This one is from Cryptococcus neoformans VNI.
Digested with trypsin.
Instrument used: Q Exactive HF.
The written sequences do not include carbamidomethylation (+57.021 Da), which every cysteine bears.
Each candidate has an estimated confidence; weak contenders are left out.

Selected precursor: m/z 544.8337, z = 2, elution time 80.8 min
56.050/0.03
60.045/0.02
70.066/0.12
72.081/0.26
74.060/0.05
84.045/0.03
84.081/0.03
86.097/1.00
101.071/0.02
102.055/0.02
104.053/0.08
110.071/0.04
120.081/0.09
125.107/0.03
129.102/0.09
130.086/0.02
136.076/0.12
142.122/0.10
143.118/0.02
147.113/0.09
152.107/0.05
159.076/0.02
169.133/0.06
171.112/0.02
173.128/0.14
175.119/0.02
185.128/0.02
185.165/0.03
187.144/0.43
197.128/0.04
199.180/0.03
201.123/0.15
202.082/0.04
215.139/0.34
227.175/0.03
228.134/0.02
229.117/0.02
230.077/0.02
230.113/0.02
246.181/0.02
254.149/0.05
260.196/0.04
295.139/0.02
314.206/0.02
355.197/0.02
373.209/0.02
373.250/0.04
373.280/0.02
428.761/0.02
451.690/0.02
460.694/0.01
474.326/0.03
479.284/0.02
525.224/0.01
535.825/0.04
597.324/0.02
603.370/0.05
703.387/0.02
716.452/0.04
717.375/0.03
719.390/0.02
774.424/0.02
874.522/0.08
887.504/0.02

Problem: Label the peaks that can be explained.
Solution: y1 = 147.113 | y2 = 260.196 | y3 = 373.280 | y4 = 474.326 | y5 = 603.370 | y6 = 716.452 | y8 = 874.522 | b2 = 215.139 | b4 = 373.209 | y1-H2O = 129.102 | y1-NH3 = 130.086 | y8-H2O++ = 428.761 | y9-H2O++ = 479.284 | b2-H2O = 197.128 | b3-H2O = 254.149 | b4-H2O = 355.197 | b6-H2O = 597.324 | a2 = 187.144 | precursor-H2O++ = 535.825 | TG internal = 159.076 | IL-CO internal = 199.180 | IL internal = 227.175 | imm. T = 74.060 | imm. E-H2O = 84.045 | imm. K-NH3 = 84.081 | imm. L/I = 86.097 | imm. E = 102.055

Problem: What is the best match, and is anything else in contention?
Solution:
1) LTGTLETILK - 99%

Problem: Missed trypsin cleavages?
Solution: No site was missed.